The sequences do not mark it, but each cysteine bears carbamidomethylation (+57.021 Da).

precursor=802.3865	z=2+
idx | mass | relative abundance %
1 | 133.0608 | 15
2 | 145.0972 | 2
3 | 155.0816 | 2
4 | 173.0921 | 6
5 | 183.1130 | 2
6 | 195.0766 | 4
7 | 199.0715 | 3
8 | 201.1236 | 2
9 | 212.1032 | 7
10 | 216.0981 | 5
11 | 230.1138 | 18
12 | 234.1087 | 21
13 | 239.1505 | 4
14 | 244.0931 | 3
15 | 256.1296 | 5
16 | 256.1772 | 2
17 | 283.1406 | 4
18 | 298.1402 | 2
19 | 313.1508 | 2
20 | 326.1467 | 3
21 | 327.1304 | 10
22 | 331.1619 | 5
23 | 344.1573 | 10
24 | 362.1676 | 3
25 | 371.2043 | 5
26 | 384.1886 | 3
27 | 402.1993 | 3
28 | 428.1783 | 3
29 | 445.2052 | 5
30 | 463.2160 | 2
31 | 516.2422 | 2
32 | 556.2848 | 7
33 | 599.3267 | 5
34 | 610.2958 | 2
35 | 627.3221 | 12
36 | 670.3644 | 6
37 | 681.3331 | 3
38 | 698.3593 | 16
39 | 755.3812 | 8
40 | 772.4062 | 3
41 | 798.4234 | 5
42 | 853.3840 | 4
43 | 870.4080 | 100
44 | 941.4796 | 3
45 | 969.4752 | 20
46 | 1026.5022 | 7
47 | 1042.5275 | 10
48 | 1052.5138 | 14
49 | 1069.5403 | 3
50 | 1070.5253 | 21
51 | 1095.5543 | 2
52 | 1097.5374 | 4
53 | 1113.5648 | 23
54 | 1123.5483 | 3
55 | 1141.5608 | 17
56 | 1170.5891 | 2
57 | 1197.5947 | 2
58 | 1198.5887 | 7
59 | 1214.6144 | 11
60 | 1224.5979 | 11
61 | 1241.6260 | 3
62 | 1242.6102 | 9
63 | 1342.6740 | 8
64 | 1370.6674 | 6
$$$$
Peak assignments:
m/z 133.0608: y1
m/z 234.1087: y2
m/z 362.1676: y3
m/z 463.2160: y4
m/z 256.1772: b2
m/z 371.2043: b3
m/z 556.2848: b5
m/z 627.3221: b6
m/z 698.3593: b7
m/z 755.3812: b8
m/z 870.4080: b9
m/z 969.4752: b10
m/z 1070.5253: b11
m/z 1141.5608: b12
m/z 1242.6102: b13
m/z 1370.6674: b14
m/z 216.0981: y2-H2O
m/z 344.1573: y3-H2O
m/z 445.2052: y4-H2O
m/z 516.2422: y5-H2O
m/z 239.1505: b2-NH3
m/z 610.2958: b6-NH3
m/z 681.3331: b7-NH3
m/z 853.3840: b9-NH3
m/z 1052.5138: b11-H2O
m/z 1123.5483: b12-H2O
m/z 1224.5979: b13-H2O
m/z 599.3267: a6
m/z 670.3644: a7
m/z 941.4796: a10
m/z 1042.5275: a11
m/z 1113.5648: a12
m/z 1214.6144: a13
m/z 1342.6740: a14
m/z 145.0972: internal TA-CO
m/z 155.0816: internal TA-H2O
m/z 173.0921: internal TA
m/z 183.1130: internal VT-H2O
m/z 201.1236: internal VT
m/z 212.1032: internal TQ-H2O
m/z 230.1138: internal TQ
m/z 244.0931: internal AGD
m/z 313.1508: internal TQT-H2O
m/z 331.1619: internal TQT
m/z 402.1993: internal TATQ
Putative peptide: VRDANAAGDVTATQTN - 99%
Modifications: none; Theoretical neutral mass: 1602.7598 Da; Intensity explained: 86%; Bond coverage: 13 of 15; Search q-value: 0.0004; From protein: LAMP family protein lmp-1 (lmp-1, Q11117); Order not shown by the fragments: V1-R2, A4-N5

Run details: Sample species: Caenorhabditis elegans. The proteins underwent chymotrypsin digestion.